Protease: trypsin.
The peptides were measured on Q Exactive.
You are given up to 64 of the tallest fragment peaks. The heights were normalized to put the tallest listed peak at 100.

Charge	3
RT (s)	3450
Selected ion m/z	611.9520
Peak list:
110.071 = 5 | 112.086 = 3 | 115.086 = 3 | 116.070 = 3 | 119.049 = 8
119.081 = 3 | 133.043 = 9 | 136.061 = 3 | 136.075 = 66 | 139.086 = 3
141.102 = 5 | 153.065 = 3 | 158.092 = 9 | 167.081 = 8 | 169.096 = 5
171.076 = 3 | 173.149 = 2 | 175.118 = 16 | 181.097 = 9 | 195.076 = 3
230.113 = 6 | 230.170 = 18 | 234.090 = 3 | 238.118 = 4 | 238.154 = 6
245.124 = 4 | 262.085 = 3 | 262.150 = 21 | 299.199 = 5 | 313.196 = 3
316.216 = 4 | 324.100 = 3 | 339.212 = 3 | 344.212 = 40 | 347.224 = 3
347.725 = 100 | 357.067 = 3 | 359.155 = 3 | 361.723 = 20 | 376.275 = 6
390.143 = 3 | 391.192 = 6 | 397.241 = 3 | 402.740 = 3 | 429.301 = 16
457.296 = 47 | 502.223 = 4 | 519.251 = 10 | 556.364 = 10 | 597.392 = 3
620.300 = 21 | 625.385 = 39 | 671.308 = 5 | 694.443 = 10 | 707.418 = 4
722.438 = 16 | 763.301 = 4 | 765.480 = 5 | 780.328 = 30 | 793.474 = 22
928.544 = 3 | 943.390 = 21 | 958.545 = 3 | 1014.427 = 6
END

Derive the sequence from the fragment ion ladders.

Converting the precursor at m/z 611.9520 (3+) to neutral mass gives 1832.834 Da.

Take water plus a proton (19.018) as the start and read the y series from the C-terminus:
y1 175.118: +156.100 = R
y2 262.150: +87.032 = S
y3 391.192: +129.042 = E
y4 519.251: +128.059 = Q
y5 620.300: +101.049 = T
y6 780.328: +160.028 = C(+57.02)
y7 943.390: +163.062 = Y
y8 1014.427: +71.037 = A
Last y ion to whole peptide (MH+): 819.41 = a gap, not read here

b series from the N-terminal end, starting value H+ (1.007):
b1 344.212: +343.205 = N with the terminal +229.16
b2 457.296: +113.084 = L/I
b3 556.364: +99.068 = V

Given the precursor mass, the b ion at 556.364 and the y ion at 1014.427 break bonds that are 264.06 apart: a gap, not read here

Together the steps give (tmt)-NLV[gap 264.06]AYC(cam)TQESR, with each open stretch written as its mass. Each L may be isoleucine.

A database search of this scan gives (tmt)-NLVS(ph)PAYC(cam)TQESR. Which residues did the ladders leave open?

- S(ph)P: calculated 264.051, observed 264.06
Peptide mass: 1832.833 Da (calculated).

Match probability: 0.99
Assigned peaks: 136.075 is immonium Y | 457.296 is b2 | 344.212 is b1 | 625.385 is b4-H3PO4 | 780.328 is y6 | 793.474 is b6-H3PO4 | 262.150 is y2 | 620.300 is y5 | 943.390 is y7 | 230.170 is tag ion | 429.301 is a2 | 722.438 is b5-H3PO4 | 175.118 is y1 | 519.251 is y4 | 556.364 is b3 | 133.043 is immonium C(cam) | 158.092 is y1-NH3 | 230.113 is int. TQ | 391.192 is y3 | 1014.427 is y8 | 141.102 is int. PA-CO | 169.096 is int. PA | 245.124 is y2-NH3 | 502.223 is y4-NH3 | 316.216 is a1 | 763.301 is y6-NH3 | 324.100 is int. YC(cam) | 112.086 is immonium R-NH3 | 359.155 is int. TQE | 262.085 is int. C(cam)T | 234.090 is int. C(cam)T-CO | 390.143 is int. C(cam)TQ